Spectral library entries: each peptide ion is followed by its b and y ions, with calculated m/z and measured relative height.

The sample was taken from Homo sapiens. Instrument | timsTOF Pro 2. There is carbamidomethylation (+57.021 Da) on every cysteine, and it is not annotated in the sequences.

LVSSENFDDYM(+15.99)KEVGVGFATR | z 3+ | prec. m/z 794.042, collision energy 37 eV
1210.625: 28 "y11"
1134.018: 69 "y20++"
1084.484: 100 "y19++"
1063.589: 13 "y10"
1052.980: 63 "b19++"
1040.968: 65 "y18++"
997.452: 41 "y17++"
935.495: 37 "y9"
932.930: 77 "y16++"
875.909: 24 "y15++"
806.452: 59 "y8"
787.838: 86 "b13++"
744.861: 61 "y13++"
707.383: 55 "y7"
687.348: 48 "y12++"
551.294: 55 "y5"
532.298: 62 "y10++"
494.272: 58 "y4"
347.204: 45 "y3"
300.192: 76 "b3"

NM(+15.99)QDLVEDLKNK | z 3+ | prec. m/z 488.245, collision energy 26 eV
958.557: 47 "y8"
845.473: 39 "y7"
746.404: 16 "y6"
674.842: 62 "y11++"
618.255: 45 "b5"
617.362: 78 "y5"
601.325: 61 "y10++"
537.295: 87 "y9++"
505.171: 56 "b4"
502.335: 19 "y4"
479.782: 100 "y8++"
390.144: 21 "b3"
389.251: 44 "y3"

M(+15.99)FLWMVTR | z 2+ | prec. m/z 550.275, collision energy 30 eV
952.507: 21 "y7"
925.431: 4 "b7"
824.383: 4 "b6"
805.439: 78 "y6"
725.315: 7 "b5"
692.355: 100 "y5"
594.274: 15 "b4"
506.276: 14 "y4"
408.195: 23 "b3"
375.235: 16 "y3"
295.111: 5 "b2"
276.167: 6 "y2"

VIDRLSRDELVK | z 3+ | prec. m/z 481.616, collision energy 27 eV
684.404: 15 "b6"
672.386: 61 "y11++"
648.867: 64 "b11++"
599.333: 30 "b10++"
542.791: 100 "b9++"
488.308: 46 "y4"
484.288: 41 "b4"
478.270: 89 "b8++"
420.756: 53 "b7++"

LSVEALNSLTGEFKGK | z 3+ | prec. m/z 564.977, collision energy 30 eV
1393.732: 16 "y13"
1264.690: 36 "y12"
1193.652: 24 "y11"
1080.568: 45 "y10"
966.525: 26 "y9"
879.493: 32 "y8"
814.430: 30 "b8"
790.420: 52 "y15++"
766.409: 28 "y7"
746.904: 32 "y14++"
727.398: 32 "b7"
697.370: 100 "y13++"
665.362: 93 "y6"
632.848: 36 "y12++"
613.356: 44 "b6"
608.340: 33 "y5"
597.330: 39 "y11++"
540.788: 55 "y10++"
500.271: 24 "b5"
479.298: 45 "y4"
440.250: 80 "y8++"
429.234: 33 "b4"
332.229: 41 "y3"

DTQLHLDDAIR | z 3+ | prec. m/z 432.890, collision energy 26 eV
952.521: 3 "y8"
839.437: 39 "y7"
708.367: 9 "b6"
702.378: 100 "y6"
591.317: 15 "y10++"
589.294: 69 "y5"
540.793: 32 "y9++"
476.764: 50 "y8++"
474.267: 31 "y4"
458.225: 15 "b4"
420.222: 23 "y7++"
412.201: 4 "b7++"
359.240: 18 "y3"
288.203: 14 "y2"

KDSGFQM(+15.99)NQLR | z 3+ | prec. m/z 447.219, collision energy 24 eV
924.388: 18 "b8"
810.345: 24 "b7"
805.398: 7 "y6"
677.340: 18 "y5"
663.310: 28 "b6"
535.251: 51 "b5"
530.305: 100 "y4"
526.727: 16 "b9++"
462.698: 25 "b8++"
416.262: 20 "y3"
405.676: 26 "b7++"
403.203: 34 "y6++"
388.183: 15 "b4"
332.158: 10 "b6++"
331.161: 20 "b3"
288.203: 26 "y2"